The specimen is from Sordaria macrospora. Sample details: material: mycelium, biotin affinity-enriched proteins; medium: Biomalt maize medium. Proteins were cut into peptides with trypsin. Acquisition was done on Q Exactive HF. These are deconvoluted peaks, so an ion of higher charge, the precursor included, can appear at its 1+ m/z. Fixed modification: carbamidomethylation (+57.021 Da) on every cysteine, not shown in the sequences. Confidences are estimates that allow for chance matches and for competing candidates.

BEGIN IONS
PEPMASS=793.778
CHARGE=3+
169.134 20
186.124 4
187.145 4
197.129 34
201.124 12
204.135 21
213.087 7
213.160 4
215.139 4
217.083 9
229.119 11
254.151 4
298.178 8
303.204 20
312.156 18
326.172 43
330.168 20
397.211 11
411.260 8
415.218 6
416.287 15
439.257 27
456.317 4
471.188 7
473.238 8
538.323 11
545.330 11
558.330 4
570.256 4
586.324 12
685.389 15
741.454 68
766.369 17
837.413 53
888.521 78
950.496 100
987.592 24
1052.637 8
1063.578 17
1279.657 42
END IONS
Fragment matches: 204.135: y_2 +GK, 303.204: y_3 +V, 416.287: y_4 +I, 545.330: y_5 +E, 741.454: y_7 +PV, 888.521: y_8 +F, 987.592: y_9 +V, 215.139: b_2 +TL, 415.218: b_4 +T[+27.9949]A, 766.369: b_7 +VHD, 837.413: b_8 +A, 950.496: b_9 +I, 1063.578: b_10 +L, 1279.657: b_12 +TD, 186.124: y_2-18, 197.129: b_2-18, 397.211: b_4-18, 187.145: a_2, 201.124: DL-28 internal, 213.160: LV internal, 217.083: TD internal, 229.119: DL internal, 312.156: LTD-18 internal, 326.172: PVE internal, 330.168: LTD internal, 439.257: PVEI internal, 473.238: FPVE internal, 538.323: PVEIV internal
Best candidate: TLT[+27.9949]AVHDAILTDLVFPVEIVGK [very low]; alternatively [+27.9949]-TLTAVHDAILTDLVFPVEIVGK [very low]